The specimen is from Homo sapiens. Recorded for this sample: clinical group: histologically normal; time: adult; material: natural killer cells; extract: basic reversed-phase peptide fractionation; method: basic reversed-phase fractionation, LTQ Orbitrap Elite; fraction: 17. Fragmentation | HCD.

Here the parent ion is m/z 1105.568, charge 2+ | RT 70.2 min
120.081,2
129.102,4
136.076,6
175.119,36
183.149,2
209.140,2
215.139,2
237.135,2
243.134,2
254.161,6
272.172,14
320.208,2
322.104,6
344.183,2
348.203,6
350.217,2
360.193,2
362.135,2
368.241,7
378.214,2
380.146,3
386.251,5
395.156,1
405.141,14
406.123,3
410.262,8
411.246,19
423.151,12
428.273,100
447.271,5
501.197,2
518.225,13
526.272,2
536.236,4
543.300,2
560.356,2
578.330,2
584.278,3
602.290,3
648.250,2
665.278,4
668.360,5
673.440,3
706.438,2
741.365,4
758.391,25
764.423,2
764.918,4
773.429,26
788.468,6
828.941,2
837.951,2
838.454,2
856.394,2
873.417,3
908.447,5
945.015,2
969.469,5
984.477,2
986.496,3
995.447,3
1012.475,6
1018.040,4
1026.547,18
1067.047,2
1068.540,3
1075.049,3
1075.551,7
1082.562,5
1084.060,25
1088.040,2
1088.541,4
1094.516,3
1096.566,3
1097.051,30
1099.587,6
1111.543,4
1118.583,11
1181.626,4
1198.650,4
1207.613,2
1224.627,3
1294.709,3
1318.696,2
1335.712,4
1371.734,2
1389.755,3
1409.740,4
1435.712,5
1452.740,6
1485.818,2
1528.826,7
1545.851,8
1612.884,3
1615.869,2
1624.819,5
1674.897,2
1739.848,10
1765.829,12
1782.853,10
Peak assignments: 175.119 y1 +R, 428.273 y3 +PR, 543.300 y4 +D, 758.391 y6 +SQ, 873.417 y7 +D, 986.496 y8 +L, 1099.587 y9 +L, 1198.650 y10 +V, 1335.712 y11 +H, 668.360 y11^2, 1545.851 y13 +PL, 773.429 y13^2, 1674.897 y14 +E, 837.951 y14^2, 945.015 y16^2 +TL, 1026.547 y17^2 +Y, 322.104 b2 +[+43.0058]-DY, 423.151 b3 +T, 536.236 b4 +L, 665.278 b5 +E, 1012.475 b8 +PLH, 1111.543 b9 +V, 1224.627 b10 +L, 1452.740 b12 +LD, 1782.853 b15 +SQD, 410.262 y3-18, 411.246 y3-17, 526.272 y4-17, 741.365 y6-17, 856.394 y7-17, 969.469 y8-17, 1082.562 y9-17, 1181.626 y10-17, 1318.696 y11-17, 1528.826 y13-17, 764.423 y13-18^2, 764.918 y13-17^2, 828.941 y14-18^2, 1018.040 y17-17^2, 405.141 b3-18, 518.225 b4-18, 1765.829 b15-17, 395.156 a3, 984.477 a8, 1096.566 parent-18^2, 1097.051 parent-17^2, 209.140 internal-HV-28, 215.139 internal-TL, 237.135 internal-HV, 243.134 internal-LE, 254.161 internal-PR, 344.183 internal-TLE, 348.203 internal-PLH, 350.217 internal-LHV, 447.271 internal-PLHV, 560.356 internal-PLHVL, 673.440 internal-PLHVLL, 136.076 Y immonium, 838.454 y14^2 isotope
Match: [+43.0058]-DYTLEPLHVLLDSQDPRR
Conf.: 99%
Mods: carbamylation on the N-terminus | Intensity explained: 73% | From protein: Perforin-1 (PRF1, P14222) | Position in protein: 340-357 | Organism: Homo sapiens | Residues the ladder does not order: P6-L7, S13-Q14, P16-R17